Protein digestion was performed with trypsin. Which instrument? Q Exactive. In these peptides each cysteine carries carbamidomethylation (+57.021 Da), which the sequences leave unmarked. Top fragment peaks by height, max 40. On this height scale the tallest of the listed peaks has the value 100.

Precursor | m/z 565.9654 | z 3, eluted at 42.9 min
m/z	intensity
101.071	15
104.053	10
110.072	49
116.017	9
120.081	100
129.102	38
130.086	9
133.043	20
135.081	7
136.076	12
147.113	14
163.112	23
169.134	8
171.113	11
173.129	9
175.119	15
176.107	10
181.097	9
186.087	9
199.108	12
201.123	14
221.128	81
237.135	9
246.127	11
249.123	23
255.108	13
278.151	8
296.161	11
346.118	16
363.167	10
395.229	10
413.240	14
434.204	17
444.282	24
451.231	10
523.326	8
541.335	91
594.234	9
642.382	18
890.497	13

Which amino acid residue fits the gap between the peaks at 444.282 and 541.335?
The two peaks differ by 97.053; this matches proline (P), residue mass 97.053.

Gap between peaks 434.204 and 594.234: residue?
The interval measures 160.030 and matches cysteine (C) with carbamidomethylation, residue mass 160.031.

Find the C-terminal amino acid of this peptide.
Lysine, written K.

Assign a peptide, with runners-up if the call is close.
TFNACIVTFTPPTVK
Posterior probability: 0.99

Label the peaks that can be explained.
immonium F 120.081; y1-H2O 129.102; y1-NH3 130.086; immonium C(cam) 133.043; y1 147.113; int TP-CO 171.113; int VT-CO 173.129; int TP-H2O 181.097; int NA 186.087; int TP 199.108; int VT 201.123; a2 221.128; b2 249.123; int TPP-H2O 278.151; int TPP 296.161; int NAC 346.118; b3 363.167; y7(2+) 395.229; b4 434.204; y4 444.282; y5-H2O 523.326; y5 541.335; b5 594.234; y6 642.382; y8 890.497